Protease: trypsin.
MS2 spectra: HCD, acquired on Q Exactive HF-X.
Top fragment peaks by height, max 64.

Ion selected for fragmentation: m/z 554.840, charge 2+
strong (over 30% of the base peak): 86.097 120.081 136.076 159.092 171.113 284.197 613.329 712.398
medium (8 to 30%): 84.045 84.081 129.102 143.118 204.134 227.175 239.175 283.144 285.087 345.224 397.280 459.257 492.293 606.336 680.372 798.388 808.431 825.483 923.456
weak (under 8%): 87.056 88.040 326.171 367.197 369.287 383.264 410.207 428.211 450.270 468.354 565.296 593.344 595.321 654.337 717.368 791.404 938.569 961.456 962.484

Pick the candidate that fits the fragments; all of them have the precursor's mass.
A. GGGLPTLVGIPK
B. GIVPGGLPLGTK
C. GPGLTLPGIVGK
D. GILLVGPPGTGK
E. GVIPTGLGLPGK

Chosen: D (GILLVGPPGTGK). b and y ions that find a matching peak: 0 for A, 2 for B, 1 for C, 9 for D and 1 for E.

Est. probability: 99%
Annotation: y2 (204.134), y5 (459.257), y7 (613.329), y8 (712.398), y9 (825.483), y10 (938.569), b2 (171.113), b3 (284.197), b4 (397.280), y1-H2O (129.102), y7-H2O (595.321), a2 (143.118), a4 (369.287), internal IL (227.175), internal LLVG (383.264), imm. K-NH3 (84.081), imm. L/I (86.097)
Likely interfering peptide: WDQSTFIGR (2+), giving y3 (345.224), y4 (492.293), y5 (593.344), y6 (680.372), y7 (808.431), y8 (923.456)